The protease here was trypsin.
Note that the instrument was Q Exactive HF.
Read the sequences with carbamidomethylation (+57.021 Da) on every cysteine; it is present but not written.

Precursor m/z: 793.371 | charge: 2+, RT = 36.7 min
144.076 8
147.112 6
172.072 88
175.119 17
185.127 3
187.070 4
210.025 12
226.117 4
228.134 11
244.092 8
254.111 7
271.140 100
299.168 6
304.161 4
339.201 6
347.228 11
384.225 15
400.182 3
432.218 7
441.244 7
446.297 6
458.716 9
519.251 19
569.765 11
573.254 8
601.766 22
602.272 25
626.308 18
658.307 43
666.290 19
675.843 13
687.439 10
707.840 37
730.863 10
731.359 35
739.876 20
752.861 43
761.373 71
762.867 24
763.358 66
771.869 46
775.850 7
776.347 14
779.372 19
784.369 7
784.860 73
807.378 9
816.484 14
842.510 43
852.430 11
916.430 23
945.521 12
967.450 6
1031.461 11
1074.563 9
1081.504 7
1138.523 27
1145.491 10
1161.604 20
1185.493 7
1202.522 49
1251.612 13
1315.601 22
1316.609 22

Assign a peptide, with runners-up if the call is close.
[+43.0058]-QVLGNDHLM[+15.9949]SQER, probability 0.90

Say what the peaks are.
a1+ 144.076; b1+ 172.072; y1+ 175.119; b2-NH3+ 254.111; b2+ 271.140; y2+ 304.161; b3+ 384.225; internal LGND 400.182; y3+ 432.218; b4+ 441.244; y7++ 458.716; y4+ 519.251; y10-CH4SO++ 569.765; y9++ 573.254; y10++ 601.766; y10++ 13C 602.272; y11-CH4SO++ 626.308; y11++ 658.307; y5+ 666.290; y12-CH4SO++ 675.843; y12++ 707.840; p-CH4SO++ 761.373; y6+ 779.372; p-H2O++ 784.369; p-NH3++ 784.860; b7+ 807.378; y7-CH4SO+ 852.430; y7+ 916.430; y8+ 1031.461; y9-CH4SO+ 1081.504; y10-CH4SO+ 1138.523; y9+ 1145.491; y10-NH3+ 1185.493; y10+ 1202.522; y11-CH4SO+ 1251.612; y11+ 1315.601; y11+ 13C 1316.609

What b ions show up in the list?
b1, b2, b3, b4 and b7.

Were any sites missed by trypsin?
Count: 0.